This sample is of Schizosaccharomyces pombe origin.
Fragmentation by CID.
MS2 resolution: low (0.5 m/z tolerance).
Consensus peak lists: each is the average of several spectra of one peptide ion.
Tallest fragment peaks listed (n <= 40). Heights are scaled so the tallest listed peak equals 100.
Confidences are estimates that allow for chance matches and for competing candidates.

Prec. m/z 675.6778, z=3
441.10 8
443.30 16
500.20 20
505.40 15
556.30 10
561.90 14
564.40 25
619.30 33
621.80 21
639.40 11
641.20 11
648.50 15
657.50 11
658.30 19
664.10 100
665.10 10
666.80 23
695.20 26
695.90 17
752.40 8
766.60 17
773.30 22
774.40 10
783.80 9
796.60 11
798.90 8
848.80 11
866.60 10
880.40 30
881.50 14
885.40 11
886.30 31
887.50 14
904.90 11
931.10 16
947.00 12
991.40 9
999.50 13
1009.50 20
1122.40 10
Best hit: QPWAHGLLLENFNSAAEK, probability 90%
Modifications: none
Bond coverage: 5 of 17
From protein: 26S proteasome regulatory subunit rpn11 (rpn11, P41878)
Taxon: Schizosaccharomyces pombe
Order taken from the database: Q1-L8, N13-K18
Identified fragments:
y6: 619.30
y7: 766.60
y8: 880.40
y9: 1009.50
y10: 1122.40
y10^2: 561.90
b10-H2O^2: 564.40
b16-H2O^2: 866.60
b17-H2O^2: 931.10
y5 or y9^2: 505.40
y8 13C: 881.50